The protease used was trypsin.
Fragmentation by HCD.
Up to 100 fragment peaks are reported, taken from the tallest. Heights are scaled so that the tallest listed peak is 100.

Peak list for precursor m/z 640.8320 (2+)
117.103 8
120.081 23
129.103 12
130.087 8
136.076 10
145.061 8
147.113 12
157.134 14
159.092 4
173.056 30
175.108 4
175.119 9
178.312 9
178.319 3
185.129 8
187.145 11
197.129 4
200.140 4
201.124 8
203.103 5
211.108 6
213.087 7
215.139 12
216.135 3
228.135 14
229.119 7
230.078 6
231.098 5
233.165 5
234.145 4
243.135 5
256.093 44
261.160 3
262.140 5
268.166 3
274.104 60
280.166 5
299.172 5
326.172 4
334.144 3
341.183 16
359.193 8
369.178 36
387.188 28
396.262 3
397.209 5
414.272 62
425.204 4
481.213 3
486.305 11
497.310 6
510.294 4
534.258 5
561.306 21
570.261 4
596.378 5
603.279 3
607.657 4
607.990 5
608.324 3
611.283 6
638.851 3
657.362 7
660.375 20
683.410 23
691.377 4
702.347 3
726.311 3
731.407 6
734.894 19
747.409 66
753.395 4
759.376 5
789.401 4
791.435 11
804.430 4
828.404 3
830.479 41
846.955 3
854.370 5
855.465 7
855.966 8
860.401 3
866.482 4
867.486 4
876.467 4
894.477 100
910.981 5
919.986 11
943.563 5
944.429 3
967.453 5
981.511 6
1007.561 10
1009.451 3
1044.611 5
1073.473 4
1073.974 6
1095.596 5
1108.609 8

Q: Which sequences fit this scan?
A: [+43.0058]-ETLFSVM[+15.9949]PGLK
Confidence: 0.90
Other possibilities: none in contention

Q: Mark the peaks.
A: 120.081 [imm(F)] | 129.103 [y1-H2O] | 130.087 [y1-NH3] | 145.061 [a1] | 147.113 [y1] | 173.056 [b1] | 187.145 [int(TL-CO)] | 197.129 [int(TL-H2O)] | 215.139 [int(TL)] | 233.165 [int(LF-CO)] | 256.093 [b2-H2O] | 261.160 [int(LF)] | 268.166 [int(PGL)] | 274.104 [b2] | 334.144 [int(SVM[+15.9949])] | 359.193 [a3] | 369.178 [b3-H2O] | 387.188 [b3] | 396.262 [y4-H2O] | 414.272 [y4] | 481.213 [int(FSVM[+15.9949])] | 497.310 [y5-CH4SO] | 534.258 [b4] | 561.306 [y5] | 596.378 [y6-CH4SO] | 603.279 [b5-H2O] | 660.375 [y6] | 683.410 [y7-CH4SO] | 702.347 [b6-H2O] | 747.409 [y7] | 830.479 [y8-CH4SO] | 876.467 [y8-H2O] | 894.477 [y8] | 943.563 [y9-CH4SO] | 1007.561 [y9] | 1044.611 [y10-CH4SO] | 1108.609 [y10]